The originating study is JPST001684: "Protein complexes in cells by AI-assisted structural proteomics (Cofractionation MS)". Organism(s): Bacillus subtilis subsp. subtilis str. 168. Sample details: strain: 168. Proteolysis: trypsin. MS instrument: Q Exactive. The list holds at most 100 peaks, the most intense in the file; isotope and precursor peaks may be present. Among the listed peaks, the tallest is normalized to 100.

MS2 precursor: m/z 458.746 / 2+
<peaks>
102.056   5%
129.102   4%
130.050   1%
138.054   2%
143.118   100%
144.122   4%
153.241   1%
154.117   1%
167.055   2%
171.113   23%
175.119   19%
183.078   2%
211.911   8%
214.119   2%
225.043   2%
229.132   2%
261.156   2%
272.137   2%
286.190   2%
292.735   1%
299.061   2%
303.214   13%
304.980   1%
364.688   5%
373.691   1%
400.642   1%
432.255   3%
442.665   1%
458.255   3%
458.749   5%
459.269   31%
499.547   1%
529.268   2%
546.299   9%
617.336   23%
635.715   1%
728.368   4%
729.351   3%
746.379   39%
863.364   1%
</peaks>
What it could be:
#1 GIEANEKR (99%)
Modified residues: none
Formula: C37H65N13O14
Monoisotopic mass: 915.4774 Da
Matched intensity: 78%
Bonds covered: 6 of 7
Protein: Aspartate ammonia-lyase (ansB, P26899)
Observed mass: 915.477 Da
Residues the ladder does not order: G1-I2
Assigned peaks:
ion	m/z
E immonium	102.056
a2	143.118
a2 isotope	144.122
b2	171.113
y1	175.119
y2-NH3	286.190
y2	303.214
y6-H2O++	364.688
y6++	373.691
y3	432.255
p++	458.749
y4-NH3	529.268
y4	546.299
y5	617.336
y6-H2O	728.368
y6-NH3	729.351
y6	746.379